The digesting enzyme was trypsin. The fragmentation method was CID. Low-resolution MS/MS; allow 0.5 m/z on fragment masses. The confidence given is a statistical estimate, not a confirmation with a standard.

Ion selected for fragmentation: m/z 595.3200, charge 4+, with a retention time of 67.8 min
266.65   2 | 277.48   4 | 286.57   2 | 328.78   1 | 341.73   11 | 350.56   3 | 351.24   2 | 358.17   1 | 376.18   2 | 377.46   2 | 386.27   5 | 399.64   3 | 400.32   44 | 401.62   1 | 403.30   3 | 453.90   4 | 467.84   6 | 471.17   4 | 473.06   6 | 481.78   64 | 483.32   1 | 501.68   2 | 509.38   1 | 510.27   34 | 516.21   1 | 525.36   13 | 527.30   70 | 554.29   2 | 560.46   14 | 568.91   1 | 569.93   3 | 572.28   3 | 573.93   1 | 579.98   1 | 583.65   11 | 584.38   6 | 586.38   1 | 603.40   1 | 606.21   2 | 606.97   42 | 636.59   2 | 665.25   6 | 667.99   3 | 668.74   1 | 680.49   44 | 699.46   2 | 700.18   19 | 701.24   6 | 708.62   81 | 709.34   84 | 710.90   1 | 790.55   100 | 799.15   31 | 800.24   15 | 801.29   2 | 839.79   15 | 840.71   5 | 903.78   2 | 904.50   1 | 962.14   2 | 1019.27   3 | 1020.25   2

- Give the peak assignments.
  {"376.18": "y1 +K(tmt)", "266.65": "y2²⁺ +R", "403.30": "y4²⁺ +C(cam)L", "467.84": "y5²⁺ +E", "525.36": "y6²⁺ +D", "606.97": "y7²⁺ +Y", "680.49": "y8²⁺ +F", "709.34": "y9²⁺ +G", "790.55": "y10²⁺ +Y", "527.30": "y10³⁺", "839.79": "y11²⁺ +V", "560.46": "y11³⁺", "471.17": "b2 +(tmt)-QI", "572.28": "b3 +T", "400.32": "b5²⁺ +QV", "481.78": "b6²⁺ +Y", "510.27": "b7²⁺ +G", "583.65": "b8²⁺ +F", "700.18": "b4 or y9-H2O²⁺"}

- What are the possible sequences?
  (tmt)-QITQVYGFYDEC(cam)LRK(tmt)
Confidence in the match: confident, 99%

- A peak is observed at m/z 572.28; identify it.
  For m/z 572.28, the assignment is b3: the first 3 residues (QIT), charge 1+.

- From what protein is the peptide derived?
  Serine/threonine-protein phosphatase 4 catalytic subunit (Ppp4c, P97470), residues 119 to 133; it is shared, with other genes numbering 2.

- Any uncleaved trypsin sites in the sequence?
  1 in total, after R14.